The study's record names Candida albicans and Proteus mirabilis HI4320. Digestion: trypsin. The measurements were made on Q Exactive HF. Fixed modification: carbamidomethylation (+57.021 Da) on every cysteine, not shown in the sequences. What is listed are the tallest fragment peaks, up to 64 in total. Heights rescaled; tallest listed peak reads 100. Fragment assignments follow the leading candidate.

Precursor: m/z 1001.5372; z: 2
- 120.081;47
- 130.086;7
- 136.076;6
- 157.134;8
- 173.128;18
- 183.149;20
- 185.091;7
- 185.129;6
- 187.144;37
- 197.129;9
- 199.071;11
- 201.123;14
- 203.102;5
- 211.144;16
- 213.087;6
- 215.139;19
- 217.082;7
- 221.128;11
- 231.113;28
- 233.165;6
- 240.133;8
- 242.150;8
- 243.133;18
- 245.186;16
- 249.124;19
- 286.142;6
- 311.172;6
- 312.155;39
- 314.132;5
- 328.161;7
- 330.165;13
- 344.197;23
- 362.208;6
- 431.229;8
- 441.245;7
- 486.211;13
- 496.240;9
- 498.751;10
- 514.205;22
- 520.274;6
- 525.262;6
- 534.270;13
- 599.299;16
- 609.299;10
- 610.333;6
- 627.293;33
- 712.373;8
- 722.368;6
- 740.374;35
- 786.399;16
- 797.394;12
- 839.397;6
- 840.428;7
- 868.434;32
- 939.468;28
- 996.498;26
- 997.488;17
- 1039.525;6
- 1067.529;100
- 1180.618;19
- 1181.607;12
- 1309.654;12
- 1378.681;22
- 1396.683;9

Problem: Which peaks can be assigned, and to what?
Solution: F immonium (120.081), internal AI-CO (157.134), internal SI-CO (173.128), internal AI (185.129), internal TI-CO (187.144), internal TI-H2O (197.129), internal ES-H2O (199.071), internal SI (201.123), internal TI (215.139), internal ES (217.082), internal FT-CO (221.128), internal FT-H2O (231.113), internal LGA (242.150), internal IE (243.133), y2 (245.186), internal FT (249.124), internal IES-H2O (312.155), internal IES (330.165), internal IFT-H2O (344.197), internal IFT (362.208), a5 (486.211), b11^2 (498.751), b5 (514.205), b12-H2O^2 (525.262), b12^2 (534.270), a6 (599.299), b6 (627.293), b7-H2O (722.368), b7 (740.374), b8 (797.394), b9 (868.434), b10 (939.468), b11 (996.498), b12 (1067.529), b13 (1180.618), b14 (1309.654), b15-H2O (1378.681), b15 (1396.683)

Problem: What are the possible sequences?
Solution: SMTGHLLGAAGAIESIFTIL
How sure: 99%

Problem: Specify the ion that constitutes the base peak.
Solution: For m/z 1067.529, the assignment is b12: the first 12 residues (SMTGHLLGAAGA), charge 1+.

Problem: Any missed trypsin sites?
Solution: The peptide contains none.